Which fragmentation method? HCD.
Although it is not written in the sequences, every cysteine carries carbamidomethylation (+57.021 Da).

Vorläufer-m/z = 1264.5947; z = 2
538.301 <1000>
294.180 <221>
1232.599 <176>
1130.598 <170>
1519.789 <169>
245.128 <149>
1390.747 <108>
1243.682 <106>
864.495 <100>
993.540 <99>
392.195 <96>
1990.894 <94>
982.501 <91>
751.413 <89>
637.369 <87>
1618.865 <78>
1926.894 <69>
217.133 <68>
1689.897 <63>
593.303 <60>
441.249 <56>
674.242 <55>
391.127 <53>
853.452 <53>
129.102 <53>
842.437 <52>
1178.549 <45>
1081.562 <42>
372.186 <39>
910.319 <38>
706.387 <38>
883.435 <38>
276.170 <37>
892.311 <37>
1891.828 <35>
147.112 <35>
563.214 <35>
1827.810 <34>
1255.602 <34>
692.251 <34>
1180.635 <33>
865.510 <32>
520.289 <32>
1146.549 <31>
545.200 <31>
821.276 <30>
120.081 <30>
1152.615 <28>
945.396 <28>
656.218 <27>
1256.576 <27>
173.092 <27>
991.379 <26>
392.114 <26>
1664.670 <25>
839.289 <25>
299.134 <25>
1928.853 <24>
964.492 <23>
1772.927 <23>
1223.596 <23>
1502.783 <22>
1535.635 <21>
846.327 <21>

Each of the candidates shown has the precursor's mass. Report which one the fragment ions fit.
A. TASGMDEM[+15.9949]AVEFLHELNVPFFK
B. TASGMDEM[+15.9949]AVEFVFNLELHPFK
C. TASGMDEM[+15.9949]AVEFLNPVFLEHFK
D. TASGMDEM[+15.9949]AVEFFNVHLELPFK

Candidate A: TASGMDEM[+15.9949]AVEFLHELNVPFFK. Ion types: b and y; matched: 23 for A, 13 for B, 14 for C and 13 for D.

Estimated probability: 99%
What each peak is: 120.081 is imm. F, 129.102 is y1-H2O, 147.112 is y1, 173.092 is b2, 217.133 is int(PF-CO), 245.128 is int(PF), 276.170 is y2-H2O, 294.180 is y2, 299.134 is b4-H2O, 391.127 is int(SGMD), 392.114 is int(DEM[+15.9949]), 392.195 is int(PFF), 441.249 is y3, 520.289 is y4-H2O, 538.301 is y4, 545.200 is b6-H2O, 563.214 is b6, 637.369 is y5, 674.242 is b7-H2O, 692.251 is b7, 751.413 is y6, 821.276 is b8-H2O, 839.289 is b8, 846.327 is b9-CH4SO, 864.495 is y7, 892.311 is b9-H2O, 910.319 is b9, 945.396 is b10-CH4SO, 991.379 is b10-H2O, 993.540 is y8, 1130.598 is y9, 1146.549 is y20-CH4SO²⁺, 1178.549 is y20²⁺, 1232.599 is precursor-CH4SO²⁺, 1243.682 is y10, 1390.747 is y11, 1519.789 is y12, 1535.635 is b14, 1618.865 is y13, 1689.897 is y14, 1772.927 is y15-CH4SO, 1827.810 is b17-CH4SO, 1891.828 is b17, 1926.894 is b18-CH4SO, 1990.894 is b18